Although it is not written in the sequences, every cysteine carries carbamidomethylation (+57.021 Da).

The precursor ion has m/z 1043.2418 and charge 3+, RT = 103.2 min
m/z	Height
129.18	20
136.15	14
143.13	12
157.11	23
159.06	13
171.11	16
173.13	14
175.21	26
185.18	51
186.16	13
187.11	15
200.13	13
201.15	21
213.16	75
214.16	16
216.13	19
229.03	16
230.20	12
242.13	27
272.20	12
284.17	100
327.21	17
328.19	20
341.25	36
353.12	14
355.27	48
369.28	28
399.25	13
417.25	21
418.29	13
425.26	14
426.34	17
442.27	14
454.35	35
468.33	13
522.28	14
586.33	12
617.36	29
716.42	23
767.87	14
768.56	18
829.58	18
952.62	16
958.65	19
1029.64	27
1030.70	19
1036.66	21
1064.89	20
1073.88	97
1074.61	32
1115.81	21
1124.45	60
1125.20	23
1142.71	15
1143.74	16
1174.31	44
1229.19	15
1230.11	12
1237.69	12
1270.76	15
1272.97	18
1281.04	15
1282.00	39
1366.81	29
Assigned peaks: 175.21 [y1 +R] | 417.25 [y3 +QN] | 617.36 [y5 +TV] | 716.42 [y6 +V] | 829.58 [y7 +I] | 958.65 [y8 +E] | 1029.64 [y9 +A] | 1142.71 [y10 +I] | 1270.76 [y11 +Q] | 1073.88 [y19^2+] | 1124.45 [y20^2+ +T] | 1237.69 [y22^2+ +QV] | 213.16 [b2 +IV] | 284.17 [b3 +A] | 454.35 [b5 +IG] | 157.11 [y1-18] | 272.20 [y2-17] | 399.25 [y3-18] | 185.18 [a2] | 369.28 [a4] | 426.34 [a5] | 1030.70 [y9 13C]
Candidates:
- IVAIGLSQVTPEQLAEAHQIAEIVTVQNR (prob. 99%)
PTMs: none
Share of listed intensity explained: 48%
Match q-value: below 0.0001
Measured neutral mass: 3126.704 Da

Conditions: The sample originates from Mycolicibacterium smegmatis. Experimental condition: material: whole cells; medium: Middlebrook 7H9; time: mid-exponential phase (OD600 0.8); genotype: wild type. The enzyme used for digestion was trypsin. Source instrument: Orbitrap Fusion. MS2 resolution: low (0.5 m/z tolerance).